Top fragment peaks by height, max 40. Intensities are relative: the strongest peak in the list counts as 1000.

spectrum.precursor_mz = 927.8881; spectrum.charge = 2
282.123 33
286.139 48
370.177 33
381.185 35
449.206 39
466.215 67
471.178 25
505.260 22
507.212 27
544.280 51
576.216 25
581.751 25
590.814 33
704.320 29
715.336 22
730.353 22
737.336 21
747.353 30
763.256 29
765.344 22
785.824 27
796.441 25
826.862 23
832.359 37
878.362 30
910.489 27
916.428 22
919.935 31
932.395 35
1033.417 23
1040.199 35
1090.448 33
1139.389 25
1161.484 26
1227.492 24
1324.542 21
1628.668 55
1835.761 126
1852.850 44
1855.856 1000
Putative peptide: VEGYSGTAGDSMAYHN(-17.03)GR (very low, 35%)
Precursor neutral mass: 1853.762 Da
Peak labels: b3 (286.139) | b4 (449.206) | y4 (466.215) | b8 (765.344) | y17(2+) (878.362) | y9 (1033.417) | y10 (1090.448) | y11 (1161.484)

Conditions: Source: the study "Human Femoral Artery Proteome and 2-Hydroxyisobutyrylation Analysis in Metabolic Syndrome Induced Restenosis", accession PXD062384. Sample from Homo sapiens. Proteolysis: trypsin. Spectra were acquired on timsTOF Pro. Note that fragments of known charge are reported as if singly charged.